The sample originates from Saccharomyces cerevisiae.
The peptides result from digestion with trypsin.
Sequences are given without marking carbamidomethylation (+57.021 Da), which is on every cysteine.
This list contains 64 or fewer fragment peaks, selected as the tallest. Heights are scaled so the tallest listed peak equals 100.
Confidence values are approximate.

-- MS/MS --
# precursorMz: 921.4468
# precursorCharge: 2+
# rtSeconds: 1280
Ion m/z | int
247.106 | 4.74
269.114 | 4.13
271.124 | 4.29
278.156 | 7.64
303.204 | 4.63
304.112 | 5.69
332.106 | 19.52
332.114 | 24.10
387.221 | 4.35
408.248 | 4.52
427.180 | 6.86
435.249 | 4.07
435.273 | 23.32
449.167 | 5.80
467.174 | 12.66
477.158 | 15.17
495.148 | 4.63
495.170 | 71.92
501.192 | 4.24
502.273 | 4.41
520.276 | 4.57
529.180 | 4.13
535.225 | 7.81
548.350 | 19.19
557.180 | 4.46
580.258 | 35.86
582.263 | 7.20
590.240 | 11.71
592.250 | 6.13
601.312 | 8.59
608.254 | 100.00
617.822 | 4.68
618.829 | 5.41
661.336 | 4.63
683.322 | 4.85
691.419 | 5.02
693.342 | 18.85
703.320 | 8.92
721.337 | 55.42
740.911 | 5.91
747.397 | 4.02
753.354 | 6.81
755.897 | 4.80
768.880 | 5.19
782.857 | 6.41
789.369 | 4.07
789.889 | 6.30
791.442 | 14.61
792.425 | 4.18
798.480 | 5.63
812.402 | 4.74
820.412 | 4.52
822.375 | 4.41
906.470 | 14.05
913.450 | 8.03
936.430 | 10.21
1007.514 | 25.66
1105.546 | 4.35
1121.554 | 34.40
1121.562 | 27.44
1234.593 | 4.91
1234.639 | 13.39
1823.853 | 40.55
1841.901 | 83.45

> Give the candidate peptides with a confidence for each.
SDEYLINTDNELFLR, 99%

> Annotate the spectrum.
304.112 a3; 332.106 b3; 435.273 y3; 467.174 a4; 477.158 b4-18; 495.170 b4; 548.350 y4; 580.258 a5; 590.240 b5-18; 608.254 b5; 617.822 y10^2; 693.342 a6; 703.320 b6-18; 721.337 b6; 747.397 y12-17^2; 755.897 y12^2; 791.442 y6; 820.412 y13^2; 906.470 y7; 936.430 b8; 1007.514 y8; 1121.562 y9; 1234.639 y10; 1841.901 precursor

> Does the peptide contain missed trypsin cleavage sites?
It has none.

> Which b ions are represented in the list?
b3, b4, b5, b6 and b8.